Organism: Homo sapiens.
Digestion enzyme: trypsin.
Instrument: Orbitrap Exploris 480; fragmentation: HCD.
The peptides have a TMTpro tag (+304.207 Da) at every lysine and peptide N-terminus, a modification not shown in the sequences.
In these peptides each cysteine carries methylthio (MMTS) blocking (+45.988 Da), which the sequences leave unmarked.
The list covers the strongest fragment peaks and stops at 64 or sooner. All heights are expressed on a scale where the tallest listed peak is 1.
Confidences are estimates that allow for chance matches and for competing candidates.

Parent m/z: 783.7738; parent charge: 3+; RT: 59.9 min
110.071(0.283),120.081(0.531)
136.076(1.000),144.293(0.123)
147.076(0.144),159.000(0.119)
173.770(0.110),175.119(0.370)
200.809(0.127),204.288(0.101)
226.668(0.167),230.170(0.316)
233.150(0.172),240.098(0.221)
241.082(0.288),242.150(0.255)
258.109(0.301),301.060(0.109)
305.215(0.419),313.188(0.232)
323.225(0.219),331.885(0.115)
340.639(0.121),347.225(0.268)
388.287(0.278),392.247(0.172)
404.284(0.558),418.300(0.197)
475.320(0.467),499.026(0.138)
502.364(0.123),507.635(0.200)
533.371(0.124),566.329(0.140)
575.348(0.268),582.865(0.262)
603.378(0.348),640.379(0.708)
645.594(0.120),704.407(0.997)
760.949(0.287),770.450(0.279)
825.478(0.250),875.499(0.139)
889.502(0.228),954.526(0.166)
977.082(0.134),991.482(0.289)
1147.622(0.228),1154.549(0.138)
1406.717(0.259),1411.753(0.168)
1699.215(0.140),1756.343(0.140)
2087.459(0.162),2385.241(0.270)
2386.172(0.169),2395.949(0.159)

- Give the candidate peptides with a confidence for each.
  {"VAQEKDQLQEQLQAL": "99%"}

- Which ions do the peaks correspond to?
  404.28 (b1), 475.32 (b2), 603.38 (b3), 582.87 (b5^2), 640.38 (b6^2), 704.41 (b7^2), 760.95 (b8^2), 889.50 (b10^2), 313.19 (y3-H2O), 305.22 (whole tag)

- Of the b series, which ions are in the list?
  b1, b2, b3, b5, b6, b7, b8 and b10.